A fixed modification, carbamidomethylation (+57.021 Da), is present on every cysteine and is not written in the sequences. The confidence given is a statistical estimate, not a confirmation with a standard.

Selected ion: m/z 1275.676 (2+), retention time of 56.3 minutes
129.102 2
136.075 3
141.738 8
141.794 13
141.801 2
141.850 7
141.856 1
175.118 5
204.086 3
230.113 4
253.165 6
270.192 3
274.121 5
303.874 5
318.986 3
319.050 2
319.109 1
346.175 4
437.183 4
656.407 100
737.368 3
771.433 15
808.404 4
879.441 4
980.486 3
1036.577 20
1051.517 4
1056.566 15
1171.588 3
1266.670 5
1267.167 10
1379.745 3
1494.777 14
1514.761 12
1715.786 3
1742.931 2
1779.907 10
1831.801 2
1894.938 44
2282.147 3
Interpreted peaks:
mz,ion
656.41,y6
1894.94,b18
1036.58,b10
1056.57,y10
771.43,y7
1494.78,b14
1514.76,y14
1779.91,b17
1267.17,precursor-NH3(2+)
253.17,b2-NH3
1266.67,precursor-H2O(2+)
175.12,y1
270.19,b2
1379.75,b13
1171.59,y11
Potential peptides:
- LRPSPGSLLDTIEDLGDDPALSLR (confidence 0.90)
Elemental formula: C110H184N30O39
Calculated monoisotopic mass: 2549.3337 Da
Matched intensity: 74%
Protein: Receptor expression-enhancing protein 2 (REEP2, Q9BRK0)
Organism: Homo sapiens
Order taken from the database: L1-R2, P3-D10, T11-E13, L15-D17, P19-L23
Probably co-isolated: LCYVALDFEQEMATAASSSSLEK/2 at m/z 1275.59, with b2 274.12, b3 437.18, y7 737.37, y8 808.40, y9 879.44, y10 980.49, y11 1051.52

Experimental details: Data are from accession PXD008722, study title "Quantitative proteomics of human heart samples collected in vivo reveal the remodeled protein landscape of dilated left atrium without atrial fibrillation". The biological material was derived from Homo sapiens. Sample conditions: material: right atrium biopsy; clinical group: mitral valve regurgitation; fraction: 8. The sample was digested using trypsin. Spectra from Q Exactive, fragmentation method HCD.